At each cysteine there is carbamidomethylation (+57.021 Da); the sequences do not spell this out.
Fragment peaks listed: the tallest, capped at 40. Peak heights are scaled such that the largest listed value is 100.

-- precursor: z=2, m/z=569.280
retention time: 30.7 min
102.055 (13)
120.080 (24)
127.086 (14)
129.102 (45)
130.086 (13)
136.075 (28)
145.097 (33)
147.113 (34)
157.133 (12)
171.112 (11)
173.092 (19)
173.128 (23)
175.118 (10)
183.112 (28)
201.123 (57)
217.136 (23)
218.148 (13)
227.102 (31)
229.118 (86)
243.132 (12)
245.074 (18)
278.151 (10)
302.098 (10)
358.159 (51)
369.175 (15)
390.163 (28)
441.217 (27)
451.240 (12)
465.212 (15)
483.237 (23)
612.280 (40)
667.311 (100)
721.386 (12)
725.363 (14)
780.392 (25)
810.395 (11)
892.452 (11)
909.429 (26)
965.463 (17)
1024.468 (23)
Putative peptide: LDELPEYMK, probability 99%
Modifications: none; Molecular formula: C51H80N10O17S; Theoretical neutral mass: 1136.5424 Da; Backbone bonds with an ion: 7 of 8; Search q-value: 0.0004; Residues the ladder does not order: P5-E6
Annotation: y_1 147.11; y_2 278.15; y_3 441.22; y_5 667.31; y_6 780.39; y_7 909.43; y_8 1024.47; b_2 229.12; b_3 358.16; y_1-H2O 129.10; y_1-NH3 130.09; a_2 201.12; PE internal 227.10; EL internal 243.13; DE internal 245.07; PEY internal 390.16; imm E 102.06; imm Y 136.08

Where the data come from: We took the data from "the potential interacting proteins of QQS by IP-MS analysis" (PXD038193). Organism(s): Arabidopsis thaliana. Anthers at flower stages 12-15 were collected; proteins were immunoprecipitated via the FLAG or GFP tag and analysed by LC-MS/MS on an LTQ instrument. Experimental condition: material: anthers; time: flower stage 12-15; genotype: QQS overexpression (35S:QQS-GFP); extract: anti-GFP immunoprecipitation. Protease used: trypsin. The instrument in this experiment was LTQ; ions were fragmented by HCD.